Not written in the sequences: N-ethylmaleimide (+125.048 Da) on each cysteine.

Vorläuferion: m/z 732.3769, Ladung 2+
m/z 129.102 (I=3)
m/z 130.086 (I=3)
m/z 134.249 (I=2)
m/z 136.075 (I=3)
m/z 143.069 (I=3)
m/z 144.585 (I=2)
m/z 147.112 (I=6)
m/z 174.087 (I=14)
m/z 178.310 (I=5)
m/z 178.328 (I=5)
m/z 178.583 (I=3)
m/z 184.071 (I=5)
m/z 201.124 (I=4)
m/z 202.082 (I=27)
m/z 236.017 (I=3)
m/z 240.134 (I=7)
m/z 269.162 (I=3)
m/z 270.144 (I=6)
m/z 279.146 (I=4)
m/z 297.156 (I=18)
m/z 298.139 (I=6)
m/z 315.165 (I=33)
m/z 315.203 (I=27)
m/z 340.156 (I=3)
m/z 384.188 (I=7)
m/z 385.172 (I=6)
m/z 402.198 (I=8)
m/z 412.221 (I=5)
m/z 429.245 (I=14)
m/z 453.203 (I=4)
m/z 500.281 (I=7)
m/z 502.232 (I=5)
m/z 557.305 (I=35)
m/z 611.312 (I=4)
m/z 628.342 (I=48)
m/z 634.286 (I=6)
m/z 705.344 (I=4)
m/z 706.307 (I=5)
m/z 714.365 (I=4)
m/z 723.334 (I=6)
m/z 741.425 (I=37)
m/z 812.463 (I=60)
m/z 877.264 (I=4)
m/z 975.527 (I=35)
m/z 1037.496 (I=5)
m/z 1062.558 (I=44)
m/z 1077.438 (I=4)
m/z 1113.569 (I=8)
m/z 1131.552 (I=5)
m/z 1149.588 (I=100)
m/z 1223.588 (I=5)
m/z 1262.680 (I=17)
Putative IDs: {"NSLSSYAIAGANPAK": "99%"}
PTMs: none
Elemental formula: C63H102N18O22
Precursor error: -1.6 ppm
Intensity explained: 87%
Measured neutral mass: 1462.739 Da
Interpreted peaks: 147.112 [y1], 315.203 [y3], 429.245 [y4], 500.281 [y5], 557.305 [y6], 628.342 [y7], 741.425 [y8], 812.463 [y9], 975.527 [y10], 1062.558 [y11], 1149.588 [y12], 1262.680 [y13], 202.082 [b2], 315.165 [b3], 402.198 [b4], 723.334 [b7], 129.102 [y1-H2O], 130.086 [y1-NH3], 201.124 [y2-NH3], 412.221 [y4-NH3], 611.312 [y7-NH3], 184.071 [b2-H2O], 297.156 [b3-H2O], 298.139 [b3-NH3], 384.188 [b4-H2O], 385.172 [b4-NH3], 634.286 [b6-H2O], 706.307 [b7-NH3], 1131.552 [b12-H2O], 174.087 [a2], 136.075 [imm Y]

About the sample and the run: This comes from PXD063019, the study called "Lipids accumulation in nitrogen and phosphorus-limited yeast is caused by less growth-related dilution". The study covers Yarrowia lipolytica and Rhodotorula toruloides. Proteins were digested with trypsin. The spectra were recorded with HCD fragmentation.